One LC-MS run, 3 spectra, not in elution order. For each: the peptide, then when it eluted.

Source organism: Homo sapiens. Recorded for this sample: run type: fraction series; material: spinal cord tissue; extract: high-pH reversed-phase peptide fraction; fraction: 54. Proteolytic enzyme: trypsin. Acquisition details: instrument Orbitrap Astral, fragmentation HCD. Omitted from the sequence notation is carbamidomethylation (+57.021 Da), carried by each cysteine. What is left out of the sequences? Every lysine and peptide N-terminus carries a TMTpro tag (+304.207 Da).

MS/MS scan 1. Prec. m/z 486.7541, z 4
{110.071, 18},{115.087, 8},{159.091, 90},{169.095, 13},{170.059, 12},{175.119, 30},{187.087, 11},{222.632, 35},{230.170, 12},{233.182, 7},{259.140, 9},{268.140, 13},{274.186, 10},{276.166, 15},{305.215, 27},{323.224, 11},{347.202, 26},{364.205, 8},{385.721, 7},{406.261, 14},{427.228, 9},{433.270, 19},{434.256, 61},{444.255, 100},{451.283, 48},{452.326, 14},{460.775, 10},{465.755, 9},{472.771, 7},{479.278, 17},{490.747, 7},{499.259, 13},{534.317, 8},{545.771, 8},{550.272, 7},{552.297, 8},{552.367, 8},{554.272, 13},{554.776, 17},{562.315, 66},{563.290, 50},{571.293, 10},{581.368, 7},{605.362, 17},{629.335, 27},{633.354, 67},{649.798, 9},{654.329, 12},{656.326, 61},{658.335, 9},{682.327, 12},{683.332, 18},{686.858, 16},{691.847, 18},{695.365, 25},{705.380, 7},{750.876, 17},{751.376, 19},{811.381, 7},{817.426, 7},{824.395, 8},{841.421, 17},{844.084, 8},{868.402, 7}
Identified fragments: 159.091 [immonium W], 169.095 [internal PA], 175.119 [y1], 222.632 [y4 2+], 259.140 [y2-NH3], 276.166 [y2], 305.215 [tag ion], 347.202 [y3], 406.261 [a1], 427.228 [y4-NH3], 434.256 [b1], 444.255 [y4], 490.747 [y9-NH3 2+], 499.259 [y9 2+], 534.317 [a2], 552.297 [b6 2+], 554.776 [y10-NH3 2+], 562.315 [b2], 563.290 [y10 2+], 605.362 [a3], 629.335 [y6], 633.354 [b3], 656.326 [y11 2+], 658.335 [b8 2+], 683.332 [y12-NH3 2+], 691.847 [y12 2+], 750.876 [b10 2+], 751.376 [b10 2+ 13C], 824.395 [y8-NH3], 841.421 [y8]
What it could be:
- EQAWQRPDGQPATR (prob. 99%)
Eluted at 1.7 min

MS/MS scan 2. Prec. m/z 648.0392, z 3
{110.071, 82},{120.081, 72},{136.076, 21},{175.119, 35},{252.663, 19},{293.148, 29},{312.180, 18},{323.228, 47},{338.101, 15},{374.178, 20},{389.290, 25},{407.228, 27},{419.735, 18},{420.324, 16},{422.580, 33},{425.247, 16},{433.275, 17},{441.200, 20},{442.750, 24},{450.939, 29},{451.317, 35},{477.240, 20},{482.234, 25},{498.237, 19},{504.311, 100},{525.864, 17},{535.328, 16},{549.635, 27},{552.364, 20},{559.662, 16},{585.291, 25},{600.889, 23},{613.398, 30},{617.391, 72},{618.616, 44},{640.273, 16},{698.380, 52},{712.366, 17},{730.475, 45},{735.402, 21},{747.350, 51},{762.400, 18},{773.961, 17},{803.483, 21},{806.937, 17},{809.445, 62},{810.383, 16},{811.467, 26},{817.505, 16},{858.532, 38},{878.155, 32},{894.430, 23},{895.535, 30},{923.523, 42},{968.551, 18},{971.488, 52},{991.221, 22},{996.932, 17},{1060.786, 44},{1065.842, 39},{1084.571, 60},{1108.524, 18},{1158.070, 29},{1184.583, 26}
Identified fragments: 110.071 [immonium H], 175.119 [y1], 293.148 [y4 2+], 312.180 [y2], 433.275 [b1], 504.311 [b2], 585.291 [y4], 617.391 [b3], 698.380 [y5], 730.475 [b4], 811.467 [y6], 858.532 [b5], 971.488 [y7], 1084.571 [y8]
What it could be:
- QALLQLCLLLCHR (prob. 99%)
Eluted at 13.3 min

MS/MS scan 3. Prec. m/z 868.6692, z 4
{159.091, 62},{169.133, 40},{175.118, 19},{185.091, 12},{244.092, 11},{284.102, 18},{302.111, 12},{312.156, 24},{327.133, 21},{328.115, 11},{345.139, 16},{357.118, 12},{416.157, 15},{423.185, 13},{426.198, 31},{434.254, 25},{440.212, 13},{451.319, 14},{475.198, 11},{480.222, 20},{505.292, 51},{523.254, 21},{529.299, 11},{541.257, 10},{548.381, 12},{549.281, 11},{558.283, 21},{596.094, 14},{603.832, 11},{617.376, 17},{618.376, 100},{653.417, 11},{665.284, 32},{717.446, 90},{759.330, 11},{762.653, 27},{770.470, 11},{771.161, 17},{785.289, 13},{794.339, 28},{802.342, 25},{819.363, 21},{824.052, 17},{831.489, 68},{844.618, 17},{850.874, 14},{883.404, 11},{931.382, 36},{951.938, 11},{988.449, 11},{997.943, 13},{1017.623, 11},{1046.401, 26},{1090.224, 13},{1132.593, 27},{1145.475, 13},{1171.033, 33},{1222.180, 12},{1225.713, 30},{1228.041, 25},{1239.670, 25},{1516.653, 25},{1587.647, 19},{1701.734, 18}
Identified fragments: 159.091 [immonium W], 175.118 [y1], 244.092 [internal DQ], 302.111 [internal WD], 312.156 [internal DPV], 345.139 [internal DQT], 416.157 [internal NWD], 434.254 [b1], 440.212 [internal PVDQ], 505.292 [b2], 541.257 [internal PVDQT], 618.376 [b3], 665.284 [y5], 717.446 [b4], 794.339 [y13 2+], 802.342 [y6], 831.489 [b5], 850.874 [y14 2+], 931.382 [y7], 1046.401 [y8], 1132.593 [b7], 1145.475 [y9], 1228.041 [y21 2+], 1587.647 [y13]
What it could be:
- EALVNWDPVDQTVLANEQVDEHGCSWR (prob. 99%)
Eluted at 12.3 min